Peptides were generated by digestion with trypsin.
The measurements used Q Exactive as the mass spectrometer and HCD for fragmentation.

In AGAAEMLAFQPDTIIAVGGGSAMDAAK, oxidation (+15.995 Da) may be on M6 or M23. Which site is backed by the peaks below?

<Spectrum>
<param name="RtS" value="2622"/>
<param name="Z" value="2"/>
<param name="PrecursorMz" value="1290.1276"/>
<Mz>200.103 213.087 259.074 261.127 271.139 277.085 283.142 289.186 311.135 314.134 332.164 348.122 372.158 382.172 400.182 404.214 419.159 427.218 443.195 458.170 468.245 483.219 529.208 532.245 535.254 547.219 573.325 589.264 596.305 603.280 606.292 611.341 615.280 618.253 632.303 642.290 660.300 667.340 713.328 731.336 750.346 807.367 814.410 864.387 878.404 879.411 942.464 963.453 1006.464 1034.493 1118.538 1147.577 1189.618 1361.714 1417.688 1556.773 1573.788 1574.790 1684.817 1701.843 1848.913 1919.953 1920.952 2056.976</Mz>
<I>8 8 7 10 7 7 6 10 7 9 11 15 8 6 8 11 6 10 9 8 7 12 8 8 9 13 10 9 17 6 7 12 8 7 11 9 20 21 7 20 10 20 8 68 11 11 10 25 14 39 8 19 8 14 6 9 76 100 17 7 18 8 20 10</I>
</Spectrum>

The signal assigned to y10 at 864.387, y12 at 1034.493 and y17 at 1573.788 is compatible with M6 and not with M23. The modification is on M6: AGAAEM(ox)LAFQPDTIIAVGGGSAMDAAK.

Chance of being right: 0.99
Ions assigned:
* 289.186 = y3
* 404.214 = y4
* 535.254 = y5
* 606.292 = y6
* 750.346 = y8
* 807.367 = y9
* 864.387 = y10
* 963.453 = y11
* 1034.493 = y12
* 1147.577 = y13
* 1361.714 = y15
* 1573.788 = y17
* 1701.843 = y18
* 1848.913 = y19
* 1919.953 = y20
* 200.103 = b3
* 271.139 = b4
* 400.182 = b5
* 547.219 = b6
* 660.300 = b7
* 731.336 = b8
* 878.404 = b9
* 1006.464 = b10
* 589.264 = y6-NH3
* 1556.773 = y17-NH3
* 1684.817 = y18-NH3
* 382.172 = b5-H2O
* 483.219 = b6-CH4SO
* 529.208 = b6-H2O
* 596.305 = b7-CH4SO
* 642.290 = b7-H2O
* 667.340 = b8-CH4SO
* 713.328 = b8-H2O
* 814.410 = b9-CH4SO
* 942.464 = b10-CH4SO
* 632.303 = a7
* 213.087 = internal-PD
* 259.074 = internal-EM(ox)-H2O
* 261.127 = internal-M(ox)L
* 277.085 = internal-EM(ox)
* 314.134 = internal-PDT
* 332.164 = internal-M(ox)LA
* 348.122 = internal-AEM(ox)
* 419.159 = internal-AAEM(ox)
* 427.218 = internal-PDTI
* 611.341 = internal-PDTIIA
* 879.411 = b9 M+1
* 1574.790 = y17 M+1